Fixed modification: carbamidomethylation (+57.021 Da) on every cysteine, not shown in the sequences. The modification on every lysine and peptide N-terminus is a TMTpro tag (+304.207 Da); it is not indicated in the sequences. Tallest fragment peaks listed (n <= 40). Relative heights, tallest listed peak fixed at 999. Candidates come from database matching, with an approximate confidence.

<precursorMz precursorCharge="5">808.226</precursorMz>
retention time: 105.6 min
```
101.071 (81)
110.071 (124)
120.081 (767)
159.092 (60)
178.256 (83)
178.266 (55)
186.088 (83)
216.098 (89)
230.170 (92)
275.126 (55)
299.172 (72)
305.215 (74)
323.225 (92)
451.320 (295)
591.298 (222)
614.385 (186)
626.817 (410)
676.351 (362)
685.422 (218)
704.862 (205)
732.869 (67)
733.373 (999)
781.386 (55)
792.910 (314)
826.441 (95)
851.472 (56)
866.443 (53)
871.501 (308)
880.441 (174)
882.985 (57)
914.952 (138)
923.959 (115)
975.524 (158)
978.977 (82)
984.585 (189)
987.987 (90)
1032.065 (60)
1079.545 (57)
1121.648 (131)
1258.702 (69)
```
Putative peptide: FRQDSNEAVGGFFSQIGQLYMVHHLWAYK
Chance of being right: 0.99
Mods: only the fixed ones | Formula: C175[13C]14H276N44[15N]4O48S | Source protein: Glioblastoma amplified sequence (Nipsnap2, Q7TMG8)
Explained peaks: Imm-Q = 101.071, Imm-H = 110.071, Imm-F = 120.081, Imm-W = 159.092, int GQ = 186.088, int SQ = 216.098, int HH = 275.126, int QIG = 299.172, cleaved tag = 305.215, y1 = 451.320, b7^2 = 591.298, y2 = 614.385, b8^2 = 626.817, b9^2 = 676.351, y3 = 685.422, b10^2 = 704.862, b11^2 = 733.373, y10^2 = 826.441, b4 = 851.472, y4 = 871.501, b13^2 = 880.441, y11^2 = 882.985, b14-18^2 = 914.952, b14^2 = 923.959, y13^2 = 975.524, b15-18^2 = 978.977, y5 = 984.585, b15^2 = 987.987, y14^2 = 1032.065, y6 = 1121.648, y7 = 1258.702

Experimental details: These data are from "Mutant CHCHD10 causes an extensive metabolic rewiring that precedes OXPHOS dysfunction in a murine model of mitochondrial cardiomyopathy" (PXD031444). The biological source of the sample is Mus musculus. Conditions of this sample: material: heart. The enzyme used for digestion was trypsin. Spectra from Orbitrap Fusion Lumos, fragmentation method HCD.